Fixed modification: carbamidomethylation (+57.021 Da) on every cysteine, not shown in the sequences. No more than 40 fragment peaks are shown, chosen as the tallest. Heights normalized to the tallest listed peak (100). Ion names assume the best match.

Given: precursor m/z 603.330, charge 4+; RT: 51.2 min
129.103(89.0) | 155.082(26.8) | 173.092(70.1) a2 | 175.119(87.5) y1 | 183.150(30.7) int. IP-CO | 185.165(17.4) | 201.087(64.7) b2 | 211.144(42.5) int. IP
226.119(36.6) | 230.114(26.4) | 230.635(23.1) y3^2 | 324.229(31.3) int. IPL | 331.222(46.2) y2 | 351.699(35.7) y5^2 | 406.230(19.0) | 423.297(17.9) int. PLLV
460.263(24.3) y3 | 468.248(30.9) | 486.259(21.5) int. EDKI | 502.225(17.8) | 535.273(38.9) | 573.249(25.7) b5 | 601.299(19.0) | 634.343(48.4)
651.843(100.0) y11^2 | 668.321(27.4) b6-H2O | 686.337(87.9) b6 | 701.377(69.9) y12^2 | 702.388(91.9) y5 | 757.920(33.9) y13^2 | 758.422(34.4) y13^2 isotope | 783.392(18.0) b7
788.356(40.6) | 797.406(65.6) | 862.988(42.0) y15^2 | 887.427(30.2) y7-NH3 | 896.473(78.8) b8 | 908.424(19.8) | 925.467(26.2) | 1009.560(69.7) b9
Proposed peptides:
- AEEDKIPLLVVGNKSDLEERR, probability 0.99
Monoisotopic mass: 2409.2864 Da | Source protein: Ras-related protein Ral-B (RALB, P11234)

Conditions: Sampled organism(s): Homo sapiens. Digestion enzyme: trypsin. Note that fragmentation was by HCD.